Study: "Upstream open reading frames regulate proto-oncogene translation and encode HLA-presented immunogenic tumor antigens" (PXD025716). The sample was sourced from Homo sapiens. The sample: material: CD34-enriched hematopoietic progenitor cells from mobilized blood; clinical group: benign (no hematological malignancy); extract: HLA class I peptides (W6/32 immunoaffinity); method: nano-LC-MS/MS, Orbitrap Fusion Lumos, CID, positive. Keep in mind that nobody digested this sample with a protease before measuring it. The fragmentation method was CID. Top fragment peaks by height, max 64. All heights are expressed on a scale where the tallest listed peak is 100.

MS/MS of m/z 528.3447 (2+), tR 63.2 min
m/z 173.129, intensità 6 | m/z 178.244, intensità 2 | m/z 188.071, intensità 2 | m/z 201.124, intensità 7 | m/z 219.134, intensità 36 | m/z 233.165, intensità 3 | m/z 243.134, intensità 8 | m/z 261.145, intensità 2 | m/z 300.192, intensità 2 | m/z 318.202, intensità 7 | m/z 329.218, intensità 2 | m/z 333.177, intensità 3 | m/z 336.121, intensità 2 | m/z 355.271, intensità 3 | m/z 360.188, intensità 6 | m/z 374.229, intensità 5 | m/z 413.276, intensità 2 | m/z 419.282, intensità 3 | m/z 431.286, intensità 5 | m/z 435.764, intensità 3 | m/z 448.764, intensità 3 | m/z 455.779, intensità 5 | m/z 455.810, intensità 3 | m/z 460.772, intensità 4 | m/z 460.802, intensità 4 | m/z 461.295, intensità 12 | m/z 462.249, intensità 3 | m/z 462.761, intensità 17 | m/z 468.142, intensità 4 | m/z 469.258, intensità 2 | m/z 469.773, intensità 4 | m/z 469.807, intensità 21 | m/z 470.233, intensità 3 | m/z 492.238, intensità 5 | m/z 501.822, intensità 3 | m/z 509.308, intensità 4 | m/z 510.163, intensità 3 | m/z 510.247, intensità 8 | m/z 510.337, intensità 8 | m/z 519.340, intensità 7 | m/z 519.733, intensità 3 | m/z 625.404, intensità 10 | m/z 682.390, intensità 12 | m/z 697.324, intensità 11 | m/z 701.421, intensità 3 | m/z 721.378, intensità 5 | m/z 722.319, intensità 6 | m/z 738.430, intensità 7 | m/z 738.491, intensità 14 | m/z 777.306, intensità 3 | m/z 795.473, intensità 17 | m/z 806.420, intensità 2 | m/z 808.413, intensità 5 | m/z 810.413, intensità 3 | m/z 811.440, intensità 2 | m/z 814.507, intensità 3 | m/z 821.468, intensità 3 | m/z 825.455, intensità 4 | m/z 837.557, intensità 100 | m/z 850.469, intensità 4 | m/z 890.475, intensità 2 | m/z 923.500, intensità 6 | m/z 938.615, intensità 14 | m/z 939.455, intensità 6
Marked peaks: 837.557 is b8; 219.134 is y2; 469.807 is b9(2+); 738.491 is b7; 461.295 is b9-17(2+); 625.404 is b6; 519.340 is p-18(2+); 201.124 is y2-18; 318.202 is y3; 431.286 is y4; 509.308 is b5-17; 460.802 is b9-18(2+); 701.421 is y7; 814.507 is y8; 355.271 is b3; 419.282 is b8(2+); 413.276 is y4-18; 300.192 is y3-18
Rank 1: KLLGNVLVTV
P(correct): 99%
PTMs: none
Formula: C49H90N12O13
Theoretical neutral mass: 1054.6750 Da
Explained intensity: 51%
Bonds covered: 6 of 9
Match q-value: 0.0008
Neutral mass: 1054.675 Da
Residues the ladder does not order: K1-L2, G4-V6